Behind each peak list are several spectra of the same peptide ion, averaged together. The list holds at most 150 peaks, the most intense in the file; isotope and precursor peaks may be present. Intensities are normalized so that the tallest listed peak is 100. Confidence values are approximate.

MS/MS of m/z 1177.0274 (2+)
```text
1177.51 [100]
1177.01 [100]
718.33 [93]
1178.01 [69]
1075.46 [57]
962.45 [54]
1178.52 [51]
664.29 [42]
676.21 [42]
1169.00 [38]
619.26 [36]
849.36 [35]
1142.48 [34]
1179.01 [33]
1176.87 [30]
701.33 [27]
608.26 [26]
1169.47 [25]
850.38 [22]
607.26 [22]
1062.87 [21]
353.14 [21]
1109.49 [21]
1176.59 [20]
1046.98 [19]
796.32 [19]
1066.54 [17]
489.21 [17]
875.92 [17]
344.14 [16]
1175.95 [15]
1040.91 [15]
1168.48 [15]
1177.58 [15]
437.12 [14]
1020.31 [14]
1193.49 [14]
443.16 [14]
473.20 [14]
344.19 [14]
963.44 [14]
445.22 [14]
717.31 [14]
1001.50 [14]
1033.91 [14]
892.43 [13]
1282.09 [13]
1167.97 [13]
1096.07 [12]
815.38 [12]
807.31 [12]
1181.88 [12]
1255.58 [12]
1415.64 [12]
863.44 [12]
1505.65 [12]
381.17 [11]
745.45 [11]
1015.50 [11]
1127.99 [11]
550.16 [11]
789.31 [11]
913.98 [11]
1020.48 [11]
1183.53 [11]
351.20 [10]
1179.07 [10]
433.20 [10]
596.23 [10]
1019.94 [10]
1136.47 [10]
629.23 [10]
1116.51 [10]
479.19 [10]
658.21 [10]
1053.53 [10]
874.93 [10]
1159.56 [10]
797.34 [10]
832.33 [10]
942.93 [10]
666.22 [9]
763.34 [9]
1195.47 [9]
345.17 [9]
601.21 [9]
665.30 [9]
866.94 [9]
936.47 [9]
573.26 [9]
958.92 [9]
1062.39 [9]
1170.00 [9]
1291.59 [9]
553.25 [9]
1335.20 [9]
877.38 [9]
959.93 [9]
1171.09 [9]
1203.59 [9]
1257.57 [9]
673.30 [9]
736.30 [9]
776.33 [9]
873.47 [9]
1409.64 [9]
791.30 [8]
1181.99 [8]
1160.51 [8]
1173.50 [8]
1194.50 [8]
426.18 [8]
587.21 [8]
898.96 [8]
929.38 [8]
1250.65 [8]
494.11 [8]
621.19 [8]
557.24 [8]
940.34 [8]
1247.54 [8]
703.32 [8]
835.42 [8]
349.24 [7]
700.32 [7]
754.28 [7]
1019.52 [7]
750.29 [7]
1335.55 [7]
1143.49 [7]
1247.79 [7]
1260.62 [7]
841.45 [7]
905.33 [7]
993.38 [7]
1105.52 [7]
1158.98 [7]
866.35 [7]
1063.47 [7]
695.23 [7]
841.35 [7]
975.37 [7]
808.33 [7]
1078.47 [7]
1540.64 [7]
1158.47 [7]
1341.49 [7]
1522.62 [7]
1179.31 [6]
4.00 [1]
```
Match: EDVQFVMLGSGDPELEDWMR, probability 0.85; alternatively other, probability 0.15
Mods: none
Molecular formula: C102H153N25O35S2
Explained intensity: 31%
Bond coverage: 8 of 19
Residues whose order the peaks leave open: E1-V3, Q4-F5, G9-D12, P13-L15, D17-R20
Assignments: 344.14 (b3), 344.19 (int. VML), 607.26 (y4), 619.26 (b5), 700.32 (b6-18), 718.33 (b6), 736.30 (y5), 832.33 (b7-17), 849.36 (b7), 850.38 (b7 iso1), 962.45 (b8), 963.44 (b8 iso1), 1075.46 (y8), 1177.01 (parent^2), 1177.51 (parent^2 iso1), 1178.01 (parent^2 iso2), 1178.52 (parent^2 iso3)

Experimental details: The sample derives from Zea mays. Spectra were acquired by CID fragmentation.